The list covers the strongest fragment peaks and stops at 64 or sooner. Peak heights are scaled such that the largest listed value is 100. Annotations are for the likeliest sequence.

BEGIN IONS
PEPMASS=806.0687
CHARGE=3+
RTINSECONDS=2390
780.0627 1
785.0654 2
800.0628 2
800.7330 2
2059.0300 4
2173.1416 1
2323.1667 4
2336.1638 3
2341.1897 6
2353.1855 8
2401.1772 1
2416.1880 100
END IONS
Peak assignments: y18 = 2059.0300; precursor-H2O^3+ = 800.0628; precursor = 2416.1880
Call: EDLPKNDRVFEC[+57.0215]GVEGVDLPK
Probability correct: 0.60
Runners-up: other [0.40]
Observed mass: 2415.184 Da

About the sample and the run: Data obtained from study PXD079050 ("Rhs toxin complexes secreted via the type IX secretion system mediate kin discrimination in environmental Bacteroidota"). The sample material stems from Chryseobacterium nematophagum. Experimental condition: material: culture supernatant (secreted proteins); genotype: wild type; time: overnight culture; extract: TCA precipitation. The peptides result from digestion with trypsin. The instrument was timsTOF HT.